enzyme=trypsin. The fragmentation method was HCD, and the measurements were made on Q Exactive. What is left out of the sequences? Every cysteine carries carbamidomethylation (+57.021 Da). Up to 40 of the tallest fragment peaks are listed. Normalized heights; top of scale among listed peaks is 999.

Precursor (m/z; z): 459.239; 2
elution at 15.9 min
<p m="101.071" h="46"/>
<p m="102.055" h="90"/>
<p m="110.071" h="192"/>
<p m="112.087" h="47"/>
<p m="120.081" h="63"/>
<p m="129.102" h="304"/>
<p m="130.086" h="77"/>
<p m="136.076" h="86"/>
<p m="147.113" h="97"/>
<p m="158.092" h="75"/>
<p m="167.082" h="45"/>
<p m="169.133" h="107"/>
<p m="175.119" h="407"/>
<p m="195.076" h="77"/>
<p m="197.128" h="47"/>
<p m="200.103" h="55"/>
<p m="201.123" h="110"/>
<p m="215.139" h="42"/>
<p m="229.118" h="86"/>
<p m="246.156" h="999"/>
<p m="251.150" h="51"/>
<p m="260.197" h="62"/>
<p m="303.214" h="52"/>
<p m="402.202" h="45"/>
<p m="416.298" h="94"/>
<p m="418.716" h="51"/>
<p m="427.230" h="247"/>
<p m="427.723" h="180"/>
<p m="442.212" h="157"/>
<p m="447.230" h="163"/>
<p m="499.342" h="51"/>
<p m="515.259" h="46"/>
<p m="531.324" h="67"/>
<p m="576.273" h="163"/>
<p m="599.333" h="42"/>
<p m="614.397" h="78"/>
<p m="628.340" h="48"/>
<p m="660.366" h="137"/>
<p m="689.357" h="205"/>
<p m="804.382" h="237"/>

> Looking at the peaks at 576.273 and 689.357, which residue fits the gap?
The residue mass of leucine or isoleucine (L/I) is 113.084, which matches the gap of 113.084.

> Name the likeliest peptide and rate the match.
IDIESGQR
Conf.: 0.99
Alternative assignments: none close

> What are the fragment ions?
* 101.07 = immonium Q
* 102.06 = immonium E
* 112.09 = immonium R-NH3
* 158.09 = y1-NH3
* 175.12 = y1
* 201.12 = a2
* 229.12 = b2
* 447.23 = y4
* 576.27 = y5
* 689.36 = y6
* 804.38 = y7

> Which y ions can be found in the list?
y1, y4, y5, y6 and y7.

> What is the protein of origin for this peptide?
Microtubule-actin cross-linking factor 1, isoforms 1/2/3/4/5 (MACF1, Q9UPN3), residues 2643 to 2650.

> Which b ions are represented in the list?
b2.

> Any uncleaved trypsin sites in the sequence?
Missed sites: 0.